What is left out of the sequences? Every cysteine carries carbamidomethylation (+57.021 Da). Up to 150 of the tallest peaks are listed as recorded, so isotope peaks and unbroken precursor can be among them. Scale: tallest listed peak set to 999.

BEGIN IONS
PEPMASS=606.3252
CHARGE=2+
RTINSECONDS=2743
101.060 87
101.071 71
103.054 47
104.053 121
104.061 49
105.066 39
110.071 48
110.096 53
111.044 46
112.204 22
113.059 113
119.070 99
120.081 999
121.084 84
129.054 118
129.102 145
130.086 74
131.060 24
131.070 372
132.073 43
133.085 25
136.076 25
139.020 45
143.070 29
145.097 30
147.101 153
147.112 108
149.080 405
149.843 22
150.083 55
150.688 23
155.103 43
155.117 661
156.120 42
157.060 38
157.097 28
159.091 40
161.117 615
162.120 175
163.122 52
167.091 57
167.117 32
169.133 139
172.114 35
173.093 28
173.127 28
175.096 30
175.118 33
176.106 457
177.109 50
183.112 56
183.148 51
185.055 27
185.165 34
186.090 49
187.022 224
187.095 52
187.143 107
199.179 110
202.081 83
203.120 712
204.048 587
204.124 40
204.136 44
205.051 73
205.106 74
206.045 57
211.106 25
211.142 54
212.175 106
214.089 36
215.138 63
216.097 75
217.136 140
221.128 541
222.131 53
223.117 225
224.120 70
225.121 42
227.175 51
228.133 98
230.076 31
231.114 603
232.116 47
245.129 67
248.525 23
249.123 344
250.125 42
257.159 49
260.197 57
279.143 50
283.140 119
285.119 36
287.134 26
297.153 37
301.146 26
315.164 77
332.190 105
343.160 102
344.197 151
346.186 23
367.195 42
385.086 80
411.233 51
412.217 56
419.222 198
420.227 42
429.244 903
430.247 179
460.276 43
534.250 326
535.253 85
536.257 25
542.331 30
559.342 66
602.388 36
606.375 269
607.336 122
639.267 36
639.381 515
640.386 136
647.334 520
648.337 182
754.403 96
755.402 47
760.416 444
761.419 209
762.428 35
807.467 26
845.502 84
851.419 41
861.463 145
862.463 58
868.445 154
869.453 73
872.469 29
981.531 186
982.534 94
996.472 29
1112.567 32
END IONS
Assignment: VMLNDPLPGQK
Assignment confidence: 99%
Competing matches: none
PTMs: none | Molecular formula: C53H90N14O16S | Precursor mass error: -1.8 ppm | Intensity explained: 29% | Cleavages seen: 9 of 10 | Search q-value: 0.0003 | From protein: Tetratricopeptide repeat protein 13 (TTC13, Q8NBP0) | Residues: 411-421 | Organism: Homo sapiens | Stretches of unproven order: G9-Q10
Peak labels:
* 101.071 = immonium Q
* 104.053 = immonium M
* 129.102 = y(1)-H2O
* 130.086 = y(1)-NH3
* 147.112 = y(1)
* 203.120 = a(2)
* 204.124 = a(2) isotope
* 231.114 = b(2)
* 232.116 = b(2) isotope
* 257.159 = y(2)-H2O
* 283.140 = PGQ internal
* 315.164 = y(3)-NH3
* 332.190 = y(3)
* 343.160 = LND internal
* 344.197 = b(3)
* 411.233 = y(4)-H2O
* 412.217 = y(4)-NH3
* 429.244 = y(4)
* 430.247 = y(4) isotope
* 542.331 = y(5)
* 639.381 = y(6)
* 640.386 = y(6) isotope
* 754.403 = y(7)
* 755.402 = y(7) isotope
* 851.419 = y(8)-NH3
* 868.445 = y(8)
* 869.453 = y(8) isotope
* 981.531 = y(9)
* 982.534 = y(9) isotope
* 1112.567 = y(10)

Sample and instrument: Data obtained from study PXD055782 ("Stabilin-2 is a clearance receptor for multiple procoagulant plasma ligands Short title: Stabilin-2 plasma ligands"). The biological material was derived from Homo sapiens. Sample details: material: cultured cells incubated with human plasma; treatment: human plasma and biotin (TurboID proximity labeling); extract: streptavidin pull-down of biotinylated proteins. The digest was prepared with trypsin. Acquired on Q Exactive with HCD.